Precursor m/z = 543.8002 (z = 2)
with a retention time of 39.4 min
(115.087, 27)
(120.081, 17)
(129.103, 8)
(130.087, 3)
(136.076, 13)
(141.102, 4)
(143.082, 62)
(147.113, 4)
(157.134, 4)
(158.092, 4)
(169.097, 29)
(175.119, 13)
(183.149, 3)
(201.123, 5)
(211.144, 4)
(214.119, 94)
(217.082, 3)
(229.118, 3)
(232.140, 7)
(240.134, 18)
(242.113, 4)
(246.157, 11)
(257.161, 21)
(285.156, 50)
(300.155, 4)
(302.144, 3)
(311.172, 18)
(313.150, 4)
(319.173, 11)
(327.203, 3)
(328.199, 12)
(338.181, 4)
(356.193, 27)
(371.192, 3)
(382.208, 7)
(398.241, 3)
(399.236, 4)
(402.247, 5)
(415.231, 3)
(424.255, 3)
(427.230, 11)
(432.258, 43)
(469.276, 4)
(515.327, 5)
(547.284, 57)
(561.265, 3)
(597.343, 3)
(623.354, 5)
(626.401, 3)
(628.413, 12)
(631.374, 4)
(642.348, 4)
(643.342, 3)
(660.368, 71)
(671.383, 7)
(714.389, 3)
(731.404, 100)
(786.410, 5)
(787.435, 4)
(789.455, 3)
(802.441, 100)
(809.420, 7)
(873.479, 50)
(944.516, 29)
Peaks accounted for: 115.087 a2, 143.082 b2, 158.092 y1-NH3, 175.119 y1, 201.123 int LS, 214.119 b3, 229.118 int LD, 232.140 y2, 257.161 a4, 285.156 b4, 300.155 int ALD, 302.144 y3-NH3, 319.173 y3, 327.203 int AAAL, 328.199 a5, 338.181 b5-H2O, 356.193 b5, 371.192 int AALD, 399.236 a6, 415.231 y4-NH3, 427.230 b6, 432.258 y4, 547.284 y5, 643.342 y6-NH3, 660.368 y6, 731.404 y7, 802.441 y8, 873.479 y9, 944.516 y10
Candidate: AAAAAALDLSGR
Match confidence: almost certain, 99%
Lower-ranked matches: none
Modified residues: none
Chemical formula: C45H79N15O16
Theoretical neutral mass: 1085.5829 Da
Mass error: +2.7 ppm
Matched intensity: 78%
Taxon: Homo sapiens

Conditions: The sample was prepared from Homo sapiens. Dissociation method: HCD.